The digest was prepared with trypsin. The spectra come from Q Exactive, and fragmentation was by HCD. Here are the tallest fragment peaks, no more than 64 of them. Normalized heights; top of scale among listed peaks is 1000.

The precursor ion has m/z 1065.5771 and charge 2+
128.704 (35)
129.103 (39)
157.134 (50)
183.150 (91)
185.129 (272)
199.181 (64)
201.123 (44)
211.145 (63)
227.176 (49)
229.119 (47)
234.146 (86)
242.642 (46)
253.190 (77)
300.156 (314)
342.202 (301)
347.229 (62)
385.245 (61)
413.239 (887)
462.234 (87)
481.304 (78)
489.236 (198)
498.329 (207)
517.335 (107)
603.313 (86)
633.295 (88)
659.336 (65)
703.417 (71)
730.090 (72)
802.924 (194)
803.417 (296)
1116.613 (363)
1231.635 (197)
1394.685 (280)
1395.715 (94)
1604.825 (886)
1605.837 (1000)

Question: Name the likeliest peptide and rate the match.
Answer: LALDLPLYDGLENWGLLSK (0.98)

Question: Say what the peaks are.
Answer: 234.146 y2 | 347.229 y3 | 517.335 y5 | 703.417 y6 | 1116.613 y10 | 1231.635 y11 | 1394.685 y12 | 1604.825 y14 | 802.924 y14++ | 185.129 b2 | 413.239 b4 | 129.103 y1-H2O | 157.134 a2 | 385.245 a4 | 183.150 internal-LP-CO | 199.181 internal-LL-CO | 201.123 internal-LS | 211.145 internal-LP | 227.176 internal-LL | 229.119 internal-LD | 300.156 internal-ALD | 342.202 internal-LDL | 489.236 internal-PLYD | 1605.837 y14 isotope

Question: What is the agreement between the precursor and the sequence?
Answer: m/z calculated: 1065.5777. Resulting error: -0.6 ppm.

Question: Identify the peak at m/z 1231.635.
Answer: Ion y11 is the peak at m/z 1231.635: the last 11 residues (DGLENWGLLSK), charge 1+.

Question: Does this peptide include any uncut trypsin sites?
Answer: There are none.